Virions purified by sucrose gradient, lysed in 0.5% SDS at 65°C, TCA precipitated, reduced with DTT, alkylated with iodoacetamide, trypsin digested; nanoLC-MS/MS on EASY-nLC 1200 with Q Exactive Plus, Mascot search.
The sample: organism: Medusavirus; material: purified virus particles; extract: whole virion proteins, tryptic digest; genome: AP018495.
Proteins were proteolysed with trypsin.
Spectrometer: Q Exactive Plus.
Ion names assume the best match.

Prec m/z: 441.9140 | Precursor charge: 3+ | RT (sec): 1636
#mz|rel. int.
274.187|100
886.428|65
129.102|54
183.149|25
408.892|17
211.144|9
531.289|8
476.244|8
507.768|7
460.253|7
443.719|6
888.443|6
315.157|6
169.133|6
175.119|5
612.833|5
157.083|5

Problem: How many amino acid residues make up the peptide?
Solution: 12 amino acid residues.

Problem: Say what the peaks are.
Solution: 175.119 is y1 +R, 274.187 is y2 +V, 460.253 is y4 +AD, 531.289 is y5 +A, 886.428 is y8 +PEE, 443.719 is y8(2+), 507.768 is y9(2+) +K, 612.833 is y11(2+) +PL, 408.892 is y11(3+), 211.144 is b4-17(2+), 169.133 is a2

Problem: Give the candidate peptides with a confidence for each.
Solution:
- VPLKPEEAADVR (almost certain)